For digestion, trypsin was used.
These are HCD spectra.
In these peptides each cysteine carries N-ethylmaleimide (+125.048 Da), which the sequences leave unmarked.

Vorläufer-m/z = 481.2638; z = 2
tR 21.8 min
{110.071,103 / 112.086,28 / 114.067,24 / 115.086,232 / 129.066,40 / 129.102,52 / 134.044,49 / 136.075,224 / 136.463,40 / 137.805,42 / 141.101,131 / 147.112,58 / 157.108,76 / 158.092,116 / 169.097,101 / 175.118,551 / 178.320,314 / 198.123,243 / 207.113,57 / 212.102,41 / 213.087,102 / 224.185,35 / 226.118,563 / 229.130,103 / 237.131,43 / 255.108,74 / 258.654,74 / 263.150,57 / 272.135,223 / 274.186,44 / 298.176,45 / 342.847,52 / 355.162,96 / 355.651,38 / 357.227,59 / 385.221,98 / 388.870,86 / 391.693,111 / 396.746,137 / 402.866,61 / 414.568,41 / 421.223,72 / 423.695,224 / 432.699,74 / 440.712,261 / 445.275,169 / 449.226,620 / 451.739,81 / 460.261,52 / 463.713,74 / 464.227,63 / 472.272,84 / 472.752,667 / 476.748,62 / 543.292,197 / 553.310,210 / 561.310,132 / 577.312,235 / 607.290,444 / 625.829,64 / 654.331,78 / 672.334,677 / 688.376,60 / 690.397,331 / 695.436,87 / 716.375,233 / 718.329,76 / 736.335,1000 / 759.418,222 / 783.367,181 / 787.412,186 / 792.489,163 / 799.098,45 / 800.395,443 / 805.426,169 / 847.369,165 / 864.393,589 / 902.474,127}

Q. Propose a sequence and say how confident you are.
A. RDIPAYAR (confidence 0.99)

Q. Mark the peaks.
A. prec-NH3 2+ at 472.752, y1 at 175.118, y6 at 690.397, y5 at 577.312, b6 at 716.375, immonium Y at 136.075, b2 at 272.135, a7 at 759.418, b5 at 553.310, b7 at 787.412, y7 at 805.426, y1-NH3 at 158.092, y2-NH3 at 229.130, b3 at 385.221, y1-H2O at 157.108, b2-NH3 at 255.108, a6 at 688.376, a3 at 357.227, immonium R-NH3 at 112.086

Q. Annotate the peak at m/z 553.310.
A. What appears at m/z 553.310 is b5, namely the first 5 residues (RDIPA), charge 1+.

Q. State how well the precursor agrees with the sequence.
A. Since the calculated m/z is 481.2643, the error works out to -1.1 ppm.

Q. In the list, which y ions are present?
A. y1, y5, y6 and y7.